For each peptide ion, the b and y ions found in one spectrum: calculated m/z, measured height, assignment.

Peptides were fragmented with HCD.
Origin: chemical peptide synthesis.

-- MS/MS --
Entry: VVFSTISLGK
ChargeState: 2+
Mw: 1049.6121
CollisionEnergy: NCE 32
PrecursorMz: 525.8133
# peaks
147.11=2 = y_1
199.14=87 = b_2
204.13=12 = y_2
317.22=14 = y_3
346.21=4 = b_3
404.25=30 = y_4
426.74=4 = y_8(2+)
517.33=9 = y_5
618.38=16 = y_6
705.41=32 = y_7
852.48=100 = y_8
951.55=8 = y_9

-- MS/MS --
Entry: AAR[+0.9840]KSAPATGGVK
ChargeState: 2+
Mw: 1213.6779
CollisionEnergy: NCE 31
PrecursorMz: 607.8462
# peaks
143.08=16 = b_2
147.11=11 = y_1
300.17=18 = b_3
303.20=3 = y_3
360.22=8 = y_4
458.27=24 = y_10(2+)
461.27=3 = y_5
515.29=9 = b_5
536.81=14 = y_11(2+)
572.33=8 = y_12(2+)
586.33=72 = b_6
629.36=42 = y_7
700.40=23 = y_8
787.43=100 = y_9
915.53=84 = y_10
969.51=3 = b_11

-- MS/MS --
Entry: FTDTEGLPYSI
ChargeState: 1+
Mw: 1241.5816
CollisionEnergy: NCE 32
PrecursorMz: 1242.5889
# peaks
219.13=14 = y_2
249.12=16 = b_2
364.15=12 = b_3
382.20=17 = y_3
479.25=100 = y_4
651.26=17 = b_6
764.35=8 = b_7

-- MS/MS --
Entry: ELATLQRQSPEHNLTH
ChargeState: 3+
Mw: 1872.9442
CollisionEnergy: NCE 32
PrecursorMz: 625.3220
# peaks
129.07=2 = y_2(2+)
156.08=66 = y_1
243.13=30 = b_2
257.12=22 = y_2
311.16=12 = y_5(2+)
314.17=5 = b_3
370.21=8 = y_3
415.22=4 = b_4
424.21=15 = y_7(2+)
467.72=4 = y_8(2+)
484.25=14 = y_4
609.80=9 = y_10(2+)
621.31=16 = y_5
673.83=23 = y_11(2+)
695.86=4 = b_12(2+)
730.37=41 = y_12(2+)
750.35=5 = y_6
752.88=7 = b_13(2+)
780.90=50 = y_13(2+)
809.42=5 = b_14(2+)
816.42=100 = y_14(2+)
847.41=19 = y_7
859.94=3 = b_15(2+)
872.96=6 = y_15(2+)
934.44=4 = y_8
1027.55=4 = b_9
1253.65=2 = b_11